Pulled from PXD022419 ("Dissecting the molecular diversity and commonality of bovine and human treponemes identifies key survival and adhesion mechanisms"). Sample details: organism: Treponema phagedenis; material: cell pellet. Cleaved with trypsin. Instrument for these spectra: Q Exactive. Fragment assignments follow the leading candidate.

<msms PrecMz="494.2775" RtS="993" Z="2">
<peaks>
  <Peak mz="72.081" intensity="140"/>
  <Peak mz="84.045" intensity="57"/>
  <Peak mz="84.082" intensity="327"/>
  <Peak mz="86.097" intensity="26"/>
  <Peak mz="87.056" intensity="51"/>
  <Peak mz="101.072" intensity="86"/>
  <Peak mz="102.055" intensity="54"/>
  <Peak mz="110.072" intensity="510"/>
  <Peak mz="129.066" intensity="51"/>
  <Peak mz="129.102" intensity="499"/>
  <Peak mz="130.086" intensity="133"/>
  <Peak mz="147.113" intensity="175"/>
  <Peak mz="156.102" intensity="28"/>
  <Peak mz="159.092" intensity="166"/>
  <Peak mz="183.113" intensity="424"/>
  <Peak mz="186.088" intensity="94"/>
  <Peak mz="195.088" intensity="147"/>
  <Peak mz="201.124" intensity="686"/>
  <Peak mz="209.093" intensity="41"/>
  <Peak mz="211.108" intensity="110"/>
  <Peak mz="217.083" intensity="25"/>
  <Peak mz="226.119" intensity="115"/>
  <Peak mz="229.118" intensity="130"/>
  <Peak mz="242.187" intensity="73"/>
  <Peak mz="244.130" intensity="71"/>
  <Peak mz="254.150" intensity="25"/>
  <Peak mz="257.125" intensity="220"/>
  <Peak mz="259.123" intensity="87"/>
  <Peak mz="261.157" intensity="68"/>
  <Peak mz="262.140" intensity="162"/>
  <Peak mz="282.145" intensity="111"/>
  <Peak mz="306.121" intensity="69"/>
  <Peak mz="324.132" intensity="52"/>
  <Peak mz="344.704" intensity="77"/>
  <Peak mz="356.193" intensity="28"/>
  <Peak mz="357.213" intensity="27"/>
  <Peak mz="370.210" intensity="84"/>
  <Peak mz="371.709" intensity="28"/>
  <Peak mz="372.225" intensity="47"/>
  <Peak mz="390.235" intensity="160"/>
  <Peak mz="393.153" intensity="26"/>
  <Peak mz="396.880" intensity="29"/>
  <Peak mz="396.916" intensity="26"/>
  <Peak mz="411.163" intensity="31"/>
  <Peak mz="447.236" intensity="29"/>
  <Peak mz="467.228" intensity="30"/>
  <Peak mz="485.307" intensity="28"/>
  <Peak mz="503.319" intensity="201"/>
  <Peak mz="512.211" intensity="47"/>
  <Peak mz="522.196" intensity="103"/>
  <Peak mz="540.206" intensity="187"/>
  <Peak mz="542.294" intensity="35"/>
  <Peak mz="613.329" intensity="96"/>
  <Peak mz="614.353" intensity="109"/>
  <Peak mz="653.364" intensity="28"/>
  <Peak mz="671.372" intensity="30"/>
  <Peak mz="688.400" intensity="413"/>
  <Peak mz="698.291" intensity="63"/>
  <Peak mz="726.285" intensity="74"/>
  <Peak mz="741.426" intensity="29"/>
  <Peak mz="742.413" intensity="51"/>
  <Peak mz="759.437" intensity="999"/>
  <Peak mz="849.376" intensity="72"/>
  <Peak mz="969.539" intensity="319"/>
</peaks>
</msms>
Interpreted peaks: [(147.113, "y1 +K"), (262.140, "y2 +D"), (390.235, "y3 +K"), (503.319, "y4 +L"), (688.400, "y6 +GQ"), (344.704, "y6²⁺"), (759.437, "y7 +A"), (229.118, "b2 +EV"), (129.102, "y1-H2O"), (130.086, "y1-NH3"), (244.130, "y2-H2O"), (372.225, "y3-H2O"), (485.307, "y4-H2O"), (614.353, "y5-NH3"), (671.372, "y6-NH3"), (741.426, "y7-H2O"), (742.413, "y7-NH3"), (371.709, "y7-NH3²⁺"), (211.108, "b2-H2O"), (282.145, "b3-H2O"), (467.228, "b5-H2O"), (102.055, "a1"), (201.124, "a2"), (129.066, "internal AG"), (186.088, "internal GQ"), (242.187, "internal LK"), (257.125, "internal AGQ"), (356.193, "internal VAGQ"), (357.213, "internal LKD"), (370.210, "internal AGQL"), (72.081, "immonium V"), (84.045, "immonium E-H2O"), (84.082, "immonium K-NH3"), (86.097, "immonium L/I"), (101.072, "immonium Q")]
Rank 1: EVAGQLKDK (confident)
Modifications: none; Chemical formula: C42H74N12O15; Precursor error: +0.8 ppm; Intensity explained: 65%
Probable co-eluting peptide: HGESEWNK (2+), giving b2 195.088, y2 261.157, b3 324.132, b4 411.163, y3 447.236, b5 540.206, b6 726.285, y7 849.376